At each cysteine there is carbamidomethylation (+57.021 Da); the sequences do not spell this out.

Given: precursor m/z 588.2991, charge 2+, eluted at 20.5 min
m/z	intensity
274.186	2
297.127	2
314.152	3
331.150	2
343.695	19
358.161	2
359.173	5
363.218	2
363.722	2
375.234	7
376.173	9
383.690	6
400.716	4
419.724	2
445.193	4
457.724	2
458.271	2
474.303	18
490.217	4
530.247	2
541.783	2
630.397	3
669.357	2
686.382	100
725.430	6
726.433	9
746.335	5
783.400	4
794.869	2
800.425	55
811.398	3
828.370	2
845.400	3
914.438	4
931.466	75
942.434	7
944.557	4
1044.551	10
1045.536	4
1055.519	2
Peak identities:
274.186	y2
375.234	y3
474.303	y4
686.382	y6
343.695	y6 2+
800.425	y7
400.716	y7 2+
931.466	y8
1044.551	y9
376.173	b3
490.217	b4
669.357	y6-NH3
783.400	y7-NH3
914.438	y8-NH3
457.724	y8-NH3 2+
358.161	b3-H2O
359.173	LMN internal
Possible peptides:
#1 MLMNPDVTVR, probability 0.99
Mods: none | Molecular formula: C49H86N14O15S2 | Theoretical neutral mass: 1174.5839 Da | Matched intensity: 81% | Bond coverage: 7 of 9 | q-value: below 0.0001 | Order taken from the database: P5-D6, V9-R10

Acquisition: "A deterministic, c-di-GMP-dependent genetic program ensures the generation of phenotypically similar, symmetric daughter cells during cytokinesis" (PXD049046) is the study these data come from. Organism: Myxococcus xanthus. The sample: material: cells; treatment: biotin 100 µM and cephalexin 35 µg/ml; time: 4 h; medium: 1% CTT liquid medium; extract: streptavidin enrichment of biotinylated proteins, on-bead tryptic digest. Digestion was done with trypsin. The instrument in this experiment was Orbitrap Exploris 480; ions were fragmented by HCD.